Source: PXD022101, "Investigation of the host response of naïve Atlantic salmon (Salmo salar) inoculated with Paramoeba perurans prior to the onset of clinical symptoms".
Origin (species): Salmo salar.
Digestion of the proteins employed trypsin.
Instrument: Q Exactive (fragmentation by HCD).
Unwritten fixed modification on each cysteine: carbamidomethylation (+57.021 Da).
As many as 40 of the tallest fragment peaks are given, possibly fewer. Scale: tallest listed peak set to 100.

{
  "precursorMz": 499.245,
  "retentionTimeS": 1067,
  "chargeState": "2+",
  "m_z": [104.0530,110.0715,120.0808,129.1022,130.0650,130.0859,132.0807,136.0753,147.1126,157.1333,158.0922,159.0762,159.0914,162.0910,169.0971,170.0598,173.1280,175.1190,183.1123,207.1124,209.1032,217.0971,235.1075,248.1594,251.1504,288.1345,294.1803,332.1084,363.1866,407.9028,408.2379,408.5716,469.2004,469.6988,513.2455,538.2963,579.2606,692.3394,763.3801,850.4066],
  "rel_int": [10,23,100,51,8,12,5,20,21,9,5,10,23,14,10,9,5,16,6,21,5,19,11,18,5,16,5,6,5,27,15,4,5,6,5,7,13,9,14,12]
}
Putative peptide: FSAISEDTK - 99%
Mods: none; Chemical formula: C43H68N10O17; Matched intensity: 58%; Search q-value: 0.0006; Source protein: Alpha-1-antitrypsin homolog (LOC106608112, A0A1S3SAE4); Protein positions: 350-358; Taxon: Salmo salar
What each peak is:
mz,ion
120.0808,Imm-F
129.1022,y1-H2O
207.1124,a2
147.1126,y1
217.0971,b2-H2O
248.1594,y2
288.1345,b3-H2O
763.3801,y7
579.2606,y5
130.0859,y1-NH3
850.4066,y8
235.1075,b2
159.0762,internal SA
692.3394,y6
332.1084,internal SED
363.1866,y3